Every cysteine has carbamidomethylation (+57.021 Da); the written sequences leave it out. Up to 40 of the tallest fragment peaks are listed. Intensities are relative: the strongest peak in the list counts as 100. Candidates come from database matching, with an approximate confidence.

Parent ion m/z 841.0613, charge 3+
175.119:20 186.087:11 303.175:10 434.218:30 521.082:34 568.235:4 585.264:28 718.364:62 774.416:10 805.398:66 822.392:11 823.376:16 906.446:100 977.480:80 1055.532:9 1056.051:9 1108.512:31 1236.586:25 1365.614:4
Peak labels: 175.12: y1+, 303.18: y2+, 434.22: y3+, 718.36: y6+, 805.40: y7+, 906.45: y8+, 977.48: y9+, 1108.51: y10+, 1236.59: y12+, 1365.61: y13+, 186.09: b2+, 585.26: b6+, 568.24: b6-NH3+
Possible identities:
* NANDGISIAQTAEGAMATSGNIMQR (99%)
Mods: none
Calculated mass: 2520.1697 Da
Error: -3.0 ppm
Matched intensity: 84%
Cleavages seen: 12 of 24
Source protein: Flagellin (fliC, Q88ES5)
Position in protein: 67-91
Taxon: Pseudomonas putida

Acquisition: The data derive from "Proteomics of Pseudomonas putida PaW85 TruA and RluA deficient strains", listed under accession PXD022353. The biological source of the sample is Pseudomonas putida KT2440. Sample conditions: strain: PaW85 (KT2440 isogenic); material: whole cells; genotype: truA deletion; medium: M9 glucose + casamino acids; time: mid-log phase. The proteins were cleaved with trypsin. The peptides were measured on LTQ Orbitrap XL.